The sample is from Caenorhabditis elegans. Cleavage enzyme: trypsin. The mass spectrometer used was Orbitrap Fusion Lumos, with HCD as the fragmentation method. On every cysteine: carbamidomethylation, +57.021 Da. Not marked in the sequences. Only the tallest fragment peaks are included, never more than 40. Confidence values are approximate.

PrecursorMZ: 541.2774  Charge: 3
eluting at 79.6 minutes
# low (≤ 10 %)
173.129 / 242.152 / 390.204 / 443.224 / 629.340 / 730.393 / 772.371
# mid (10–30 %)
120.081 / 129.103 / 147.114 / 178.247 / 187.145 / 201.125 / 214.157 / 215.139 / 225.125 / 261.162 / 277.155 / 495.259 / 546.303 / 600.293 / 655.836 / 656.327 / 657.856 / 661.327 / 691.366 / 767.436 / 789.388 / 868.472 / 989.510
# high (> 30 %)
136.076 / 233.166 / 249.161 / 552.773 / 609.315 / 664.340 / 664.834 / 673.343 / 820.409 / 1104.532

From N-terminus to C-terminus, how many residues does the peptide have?
Length: 13 residues.

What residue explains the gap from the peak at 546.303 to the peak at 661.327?
Observed difference: 115.024. Matching residue: aspartate (D). Residue mass: 115.027.

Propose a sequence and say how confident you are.
YIQLDSLQDRNEK
Confidence: 99%

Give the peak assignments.
| m/z | ion |
|---|---|
| 129.103 | y1-H2O |
| 136.076 | imm Y |
| 147.114 | y1 |
| 173.129 | internal SL-CO |
| 201.125 | internal SL |
| 214.157 | internal IQ-CO |
| 242.152 | internal IQ |
| 249.161 | a2 |
| 277.155 | b2 |
| 390.204 | y3 |
| 443.224 | y7-NH3²⁺ |
| 495.259 | y8²⁺ |
| 546.303 | y4 |
| 552.773 | y9²⁺ |
| 609.315 | y10²⁺ |
| 661.327 | y5 |
| 664.340 | y11-H2O²⁺ |
| 664.834 | b11-H2O²⁺ |
| 673.343 | y11²⁺ |
| 772.371 | y6-NH3 |
| 789.388 | y6 |
| 989.510 | y8 |
| 1104.532 | y9 |

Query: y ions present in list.
y1, y3, y4, y5, y6, y8, y9, y10 and y11.